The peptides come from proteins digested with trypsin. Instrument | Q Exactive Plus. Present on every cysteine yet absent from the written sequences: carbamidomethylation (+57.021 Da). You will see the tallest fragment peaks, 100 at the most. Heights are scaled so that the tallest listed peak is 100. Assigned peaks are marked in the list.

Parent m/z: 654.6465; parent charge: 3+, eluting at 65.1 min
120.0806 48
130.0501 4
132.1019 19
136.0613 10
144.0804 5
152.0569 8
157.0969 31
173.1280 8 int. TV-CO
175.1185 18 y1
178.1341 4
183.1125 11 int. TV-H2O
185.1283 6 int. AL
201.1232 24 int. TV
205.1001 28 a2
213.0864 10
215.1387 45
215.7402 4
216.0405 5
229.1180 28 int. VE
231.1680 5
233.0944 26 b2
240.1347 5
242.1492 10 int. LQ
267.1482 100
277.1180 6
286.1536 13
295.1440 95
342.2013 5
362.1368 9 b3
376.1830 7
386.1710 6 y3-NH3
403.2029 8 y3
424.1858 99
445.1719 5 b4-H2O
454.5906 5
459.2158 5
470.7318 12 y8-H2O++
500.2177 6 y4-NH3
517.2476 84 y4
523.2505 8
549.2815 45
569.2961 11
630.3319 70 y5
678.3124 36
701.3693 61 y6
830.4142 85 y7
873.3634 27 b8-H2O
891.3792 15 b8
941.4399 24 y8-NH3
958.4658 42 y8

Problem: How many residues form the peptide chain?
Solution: Residues: 17.

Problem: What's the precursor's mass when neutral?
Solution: The m/z less the proton mass (1.00728), all multiplied by 3, is 1960.918 Da.

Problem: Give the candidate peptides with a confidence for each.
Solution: TMETVEEALQEAINNNR
Confidence in the match: 99%

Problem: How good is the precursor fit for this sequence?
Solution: Calculated m/z 654.6459 implies an error of +0.8 ppm.

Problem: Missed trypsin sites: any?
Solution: None.

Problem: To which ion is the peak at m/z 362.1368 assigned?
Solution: The identity of the m/z 362.1368 peak is b3: the first 3 residues (TME), charge 1+.